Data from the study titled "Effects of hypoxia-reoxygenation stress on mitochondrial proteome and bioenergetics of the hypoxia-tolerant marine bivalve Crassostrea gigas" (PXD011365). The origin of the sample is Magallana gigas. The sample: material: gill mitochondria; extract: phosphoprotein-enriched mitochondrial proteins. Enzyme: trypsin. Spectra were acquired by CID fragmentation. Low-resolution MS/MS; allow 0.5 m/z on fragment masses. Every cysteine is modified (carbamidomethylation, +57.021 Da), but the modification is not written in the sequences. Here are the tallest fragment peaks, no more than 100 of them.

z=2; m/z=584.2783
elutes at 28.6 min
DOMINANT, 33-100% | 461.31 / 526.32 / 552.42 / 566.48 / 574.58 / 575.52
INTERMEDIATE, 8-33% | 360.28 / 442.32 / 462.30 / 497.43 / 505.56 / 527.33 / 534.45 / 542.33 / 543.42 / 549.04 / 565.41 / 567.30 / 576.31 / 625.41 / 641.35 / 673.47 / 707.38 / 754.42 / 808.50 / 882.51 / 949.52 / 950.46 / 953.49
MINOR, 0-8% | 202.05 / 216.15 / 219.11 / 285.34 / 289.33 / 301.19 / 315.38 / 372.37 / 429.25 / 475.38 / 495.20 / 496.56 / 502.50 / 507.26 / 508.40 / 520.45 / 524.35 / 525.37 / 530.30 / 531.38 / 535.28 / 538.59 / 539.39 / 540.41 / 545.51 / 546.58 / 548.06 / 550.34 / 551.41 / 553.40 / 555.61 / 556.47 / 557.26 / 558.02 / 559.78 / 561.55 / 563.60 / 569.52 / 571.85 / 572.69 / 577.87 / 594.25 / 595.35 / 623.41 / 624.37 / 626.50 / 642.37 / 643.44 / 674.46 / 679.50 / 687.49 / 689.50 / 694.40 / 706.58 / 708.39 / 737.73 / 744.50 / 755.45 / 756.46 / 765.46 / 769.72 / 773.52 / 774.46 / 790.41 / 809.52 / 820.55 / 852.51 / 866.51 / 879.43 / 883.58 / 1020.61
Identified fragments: 575.52 = p-H2O^2 | 461.31 = y(4) | 949.52 = y(8) | 707.38 = b(6) | 360.28 = y(3) | 549.04 = y(9)^2 | 950.46 = y(8) M+1 | 808.50 = b(7) | 462.30 = y(4) M+1 | 673.47 = y(6) | 820.55 = y(7) | 495.20 = b(4) | 289.33 = y(2) | 708.39 = b(6) M+1 | 879.43 = b(8) | 556.47 = y(5)-H2O | 594.25 = b(5) | 809.52 = b(7) M+1 | 219.11 = b(2) | 790.41 = b(7)-H2O
Top candidate: AM[Oxidation]EM[Oxidation]VLTANR
Probability: 0.99
Close rivals: none close
PTMs: oxidation on M2 and oxidation on M4
Mass error: -0.3 ppm
Backbone bonds with an ion: 8 of 9
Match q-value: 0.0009
Protein match: Enoyl-CoA hydratase, mitochondrial (A0A8W8ICD2)
Position in protein: 194-203
Stretches of unproven order: N9-R10